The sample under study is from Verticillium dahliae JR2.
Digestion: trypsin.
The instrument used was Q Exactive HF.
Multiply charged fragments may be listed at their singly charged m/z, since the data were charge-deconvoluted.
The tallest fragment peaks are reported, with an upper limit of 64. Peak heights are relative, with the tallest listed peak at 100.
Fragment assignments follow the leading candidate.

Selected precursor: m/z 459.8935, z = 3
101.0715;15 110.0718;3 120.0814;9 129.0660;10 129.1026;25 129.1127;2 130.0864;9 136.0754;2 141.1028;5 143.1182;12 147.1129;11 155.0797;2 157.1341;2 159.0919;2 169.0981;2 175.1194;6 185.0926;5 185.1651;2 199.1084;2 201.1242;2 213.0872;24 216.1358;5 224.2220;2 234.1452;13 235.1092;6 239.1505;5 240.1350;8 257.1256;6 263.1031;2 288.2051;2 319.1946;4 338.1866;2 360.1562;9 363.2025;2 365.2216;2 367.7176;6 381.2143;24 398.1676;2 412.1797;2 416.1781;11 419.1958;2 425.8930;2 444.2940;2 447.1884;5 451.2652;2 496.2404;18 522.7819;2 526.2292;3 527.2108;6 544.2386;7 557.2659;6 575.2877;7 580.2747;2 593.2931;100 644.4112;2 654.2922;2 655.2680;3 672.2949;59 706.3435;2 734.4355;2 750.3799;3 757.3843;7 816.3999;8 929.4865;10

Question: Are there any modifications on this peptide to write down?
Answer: The answer is no.

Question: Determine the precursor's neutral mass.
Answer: Neutral mass: 1376.659 Da; formula: (m/z − 1.00728) × 3.

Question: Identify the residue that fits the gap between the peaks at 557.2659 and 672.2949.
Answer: The gap comes to 115.0290. The residue that fits is aspartate (D), residue mass 115.0269.

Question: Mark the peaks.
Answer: {"y1": 147.1129, "y2": 234.1452, "y3": 381.2143, "y4": 496.2404, "y5": 593.2931, "b2": 129.0660, "b3": 257.1256, "b6": 557.2659, "b7": 672.2949, "y1-H2O": 129.1026, "y1-NH3": 130.0864, "y2-H2O": 216.1358, "y3-H2O": 363.2025, "y5-H2O": 575.2877, "b7-NH3": 655.2680, "a2": 101.0715, "internal-PD-CO": 185.0926, "internal-PD": 213.0872, "internal-FS": 235.1092, "internal-DF": 263.1031, "internal-PDF": 360.1562, "internal-KGDD": 416.1781, "internal-PDFS": 447.1884, "immonium F": 120.0814}

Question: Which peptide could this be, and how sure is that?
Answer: GAQKGDDIPDFSK [firm]

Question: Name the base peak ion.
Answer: m/z 593.2931: y5, the last 5 residues (PDFSK), charge 1+.

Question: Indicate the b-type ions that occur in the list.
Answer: b2, b3, b6 and b7.